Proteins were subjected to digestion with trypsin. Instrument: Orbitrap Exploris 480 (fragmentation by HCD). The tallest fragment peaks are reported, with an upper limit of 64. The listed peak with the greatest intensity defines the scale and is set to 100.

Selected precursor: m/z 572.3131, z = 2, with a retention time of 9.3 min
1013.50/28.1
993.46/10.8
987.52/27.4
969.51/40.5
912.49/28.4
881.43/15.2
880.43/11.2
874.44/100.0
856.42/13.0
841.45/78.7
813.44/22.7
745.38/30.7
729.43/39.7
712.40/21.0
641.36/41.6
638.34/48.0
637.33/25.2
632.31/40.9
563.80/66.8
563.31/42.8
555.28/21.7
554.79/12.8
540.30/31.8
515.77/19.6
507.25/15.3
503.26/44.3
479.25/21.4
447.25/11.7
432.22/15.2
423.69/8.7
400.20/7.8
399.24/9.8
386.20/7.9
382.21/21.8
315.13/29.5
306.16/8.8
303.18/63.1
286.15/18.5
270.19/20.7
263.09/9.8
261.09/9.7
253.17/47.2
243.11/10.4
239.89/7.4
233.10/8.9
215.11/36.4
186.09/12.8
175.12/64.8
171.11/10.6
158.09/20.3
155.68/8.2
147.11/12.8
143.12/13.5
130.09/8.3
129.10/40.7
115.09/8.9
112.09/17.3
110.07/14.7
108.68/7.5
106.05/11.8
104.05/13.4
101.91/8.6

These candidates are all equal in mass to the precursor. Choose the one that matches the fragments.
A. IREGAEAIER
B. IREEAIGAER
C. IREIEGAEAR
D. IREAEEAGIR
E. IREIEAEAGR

Choice E (IREIEAEAGR). Matching the b and y ions to the spectrum gives 7 for A, 9 for B, 10 for C, 9 for D and 15 for E.

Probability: 99%
Marked peaks: {"112.09": "immonium R-NH3", "158.09": "y1-NH3+", "175.12": "y1+", "215.11": "y2-NH3+", "253.17": "b2-NH3+", "270.19": "b2+", "286.15": "y3-NH3+", "303.18": "y3+", "382.21": "b3-NH3+", "399.24": "b3+", "432.22": "y4+", "503.26": "y5+", "507.25": "y9-NH3++", "515.77": "y9++", "563.31": "parent-H2O++", "563.80": "parent-NH3++", "632.31": "y6+", "641.36": "b5+", "712.40": "b6+", "745.38": "y7+", "841.45": "b7+", "856.42": "y8-H2O+", "874.44": "y8+", "912.49": "b8+", "969.51": "b9+", "1013.50": "y9-NH3+"}